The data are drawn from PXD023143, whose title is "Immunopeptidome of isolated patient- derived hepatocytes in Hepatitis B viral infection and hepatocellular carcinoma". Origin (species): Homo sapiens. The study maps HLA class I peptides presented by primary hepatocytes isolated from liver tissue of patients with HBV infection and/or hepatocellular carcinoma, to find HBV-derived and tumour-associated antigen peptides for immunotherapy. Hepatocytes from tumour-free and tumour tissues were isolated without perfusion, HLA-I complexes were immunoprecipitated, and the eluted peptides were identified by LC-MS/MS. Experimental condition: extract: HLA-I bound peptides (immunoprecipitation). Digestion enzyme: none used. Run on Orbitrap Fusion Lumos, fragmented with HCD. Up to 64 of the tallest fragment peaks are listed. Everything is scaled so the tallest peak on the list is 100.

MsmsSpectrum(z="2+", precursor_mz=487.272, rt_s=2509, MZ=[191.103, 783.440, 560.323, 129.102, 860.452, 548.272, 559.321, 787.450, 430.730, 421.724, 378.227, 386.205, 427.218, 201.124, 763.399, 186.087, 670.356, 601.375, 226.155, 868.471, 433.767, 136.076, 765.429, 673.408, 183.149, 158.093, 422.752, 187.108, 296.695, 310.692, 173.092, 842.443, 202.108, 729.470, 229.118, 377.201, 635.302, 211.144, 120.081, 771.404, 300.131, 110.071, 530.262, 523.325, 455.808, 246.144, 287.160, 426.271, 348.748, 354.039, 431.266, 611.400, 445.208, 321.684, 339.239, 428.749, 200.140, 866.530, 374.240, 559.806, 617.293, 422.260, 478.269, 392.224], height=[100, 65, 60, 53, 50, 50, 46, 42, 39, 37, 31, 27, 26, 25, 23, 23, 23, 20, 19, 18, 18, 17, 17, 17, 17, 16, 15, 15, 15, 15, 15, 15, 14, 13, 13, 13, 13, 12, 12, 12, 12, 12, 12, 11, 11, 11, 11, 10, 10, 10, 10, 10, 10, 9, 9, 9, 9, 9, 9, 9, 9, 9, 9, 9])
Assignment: LPKSPPYTA [near certain]
Mods: none | Chemical formula: C46H72N10O13 | Calculated mass: 972.5280 Da | Bond coverage: 7 of 8
What each peak is: 136.08 (immonium Y), 173.09 (y2-H2O), 183.15 (a2), 191.10 (y2), 211.14 (b2), 226.16 (internal-PK), 310.69 (b6^2), 339.24 (b3), 392.22 (b7^2), 421.72 (y8-H2O^2), 426.27 (b4), 430.73 (y8^2), 445.21 (internal-SPPY), 478.27 (precursor-H2O^2), 523.33 (b5), 530.26 (y5-H2O), 548.27 (y5), 617.29 (y6-H2O), 635.30 (y6), 670.36 (internal-PKSPPY), 763.40 (y7), 765.43 (b7-H2O), 783.44 (b7), 842.44 (y8-H2O), 860.45 (y8)